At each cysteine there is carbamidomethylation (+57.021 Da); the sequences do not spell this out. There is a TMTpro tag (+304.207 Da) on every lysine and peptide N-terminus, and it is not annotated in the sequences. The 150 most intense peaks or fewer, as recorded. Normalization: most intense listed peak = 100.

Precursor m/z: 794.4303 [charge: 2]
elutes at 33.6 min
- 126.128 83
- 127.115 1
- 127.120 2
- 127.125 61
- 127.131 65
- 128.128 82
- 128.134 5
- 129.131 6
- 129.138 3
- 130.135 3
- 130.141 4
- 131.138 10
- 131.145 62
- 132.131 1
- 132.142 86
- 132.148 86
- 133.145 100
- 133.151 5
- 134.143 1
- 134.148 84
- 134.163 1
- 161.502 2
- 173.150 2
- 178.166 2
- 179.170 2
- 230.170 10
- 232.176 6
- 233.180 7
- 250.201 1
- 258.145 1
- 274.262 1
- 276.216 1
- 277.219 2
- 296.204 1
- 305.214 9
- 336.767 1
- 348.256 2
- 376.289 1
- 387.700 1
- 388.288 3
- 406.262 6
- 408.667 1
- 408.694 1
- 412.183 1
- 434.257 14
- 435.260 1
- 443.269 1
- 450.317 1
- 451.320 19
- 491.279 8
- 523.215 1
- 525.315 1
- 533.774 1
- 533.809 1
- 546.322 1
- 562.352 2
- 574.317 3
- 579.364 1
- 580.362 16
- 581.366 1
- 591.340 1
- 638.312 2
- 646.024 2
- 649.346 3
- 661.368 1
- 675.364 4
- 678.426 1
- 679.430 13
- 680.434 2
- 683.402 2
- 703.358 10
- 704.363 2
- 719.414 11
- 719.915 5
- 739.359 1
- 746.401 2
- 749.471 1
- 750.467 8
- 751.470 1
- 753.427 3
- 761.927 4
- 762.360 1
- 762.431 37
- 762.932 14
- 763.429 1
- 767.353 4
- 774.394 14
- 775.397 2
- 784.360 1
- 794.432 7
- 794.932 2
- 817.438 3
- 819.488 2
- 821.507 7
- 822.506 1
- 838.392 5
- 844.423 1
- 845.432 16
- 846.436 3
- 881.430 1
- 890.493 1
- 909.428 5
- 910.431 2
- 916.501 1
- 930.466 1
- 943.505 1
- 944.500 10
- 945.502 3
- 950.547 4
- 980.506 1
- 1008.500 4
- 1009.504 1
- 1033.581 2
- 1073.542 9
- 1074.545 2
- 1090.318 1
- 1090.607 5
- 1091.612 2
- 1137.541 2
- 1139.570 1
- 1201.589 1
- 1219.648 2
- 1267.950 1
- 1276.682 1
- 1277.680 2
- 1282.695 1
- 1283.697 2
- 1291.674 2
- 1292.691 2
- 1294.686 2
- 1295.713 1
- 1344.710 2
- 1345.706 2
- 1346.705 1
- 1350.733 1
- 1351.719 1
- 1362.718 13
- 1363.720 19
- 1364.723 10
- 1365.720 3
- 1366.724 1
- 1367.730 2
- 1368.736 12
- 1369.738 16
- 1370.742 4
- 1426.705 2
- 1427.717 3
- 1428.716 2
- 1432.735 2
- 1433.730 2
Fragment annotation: 451.320 y1 +K; 580.362 y2 +E; 679.430 y3 +V; 750.467 y4 +A; 821.507 y5 +A; 950.547 y6 +E; 434.257 b1 +E; 491.279 b2 +G; 638.312 b3 +M[Oxidation]; 767.353 b4 +E; 838.392 b5 +A; 909.428 b6 +A; 1008.500 b7 +V; 1137.541 b8 +E; 562.352 y2-H2O; 1033.581 y7-CH4SO; 1090.607 y8-CH4SO; 574.317 b3-CH4SO; 703.358 b4-CH4SO; 774.394 b5-CH4SO; 845.432 b6-CH4SO; 944.500 b7-CH4SO; 1073.542 b8-CH4SO; 406.262 a1; 739.359 a4; 881.430 a6; 980.506 a7; 762.431 precursor-CH4SO 2+; 794.432 precursor 2+; 305.214 cleaved tag; 126.128 tag reporter; 127.120 tag reporter; 127.125 tag reporter; 127.131 tag reporter; 128.128 tag reporter; 128.134 tag reporter; 129.131 tag reporter; 129.138 tag reporter; 130.135 tag reporter; 130.141 tag reporter; 131.138 tag reporter; 131.145 tag reporter; 132.142 tag reporter; 132.148 tag reporter; 133.145 tag reporter; 133.151 tag reporter; 134.143 tag reporter; 134.148 tag reporter; 435.260 b1 13C; 581.366 y2 13C; 680.434 y3 13C; 704.363 b4-CH4SO 13C; 751.470 y4 13C; 762.932 precursor-CH4SO 2+ 13C; 763.429 precursor-CH4SO 2+ 13C2; 775.397 b5-CH4SO 13C; 794.932 precursor 2+ 13C; 822.506 y5 13C; 846.436 b6-CH4SO 13C; 910.431 b6 13C; 945.502 b7-CH4SO 13C; 1009.504 b7 13C; 1074.545 b8-CH4SO 13C; 1091.612 y8-CH4SO 13C
Ranked matches: {"EGM[Oxidation]EAAVEK": "very strong"}
Modifications: oxidation on M3; Error: -0.7 ppm; Share of listed intensity explained: 81%; Bond coverage: 8 of 8; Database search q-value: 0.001; Protein: 5'-3' exoribonuclease 2 (XRN2, Q9H0D6); Protein positions: 124-132; Organism: Homo sapiens; Order taken from the database: none

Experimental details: The sample is from Homo sapiens. Time-resolved IMPRINTS-CETSA was used to profile changes in protein thermal stability and abundance in HEK293 cells treated with urolithin. Cells from three biological replicates treated with DMSO or urolithin for 30 min, 2 h, 6 h and 12 h were heated and multiplexed with TMT16 labels, and each multiplex was fractionated before LC-MS. Experimental condition: strain: HEK293; material: cells; fraction: 2. The proteins were cleaved with trypsin. Run on Q Exactive, fragmented with HCD.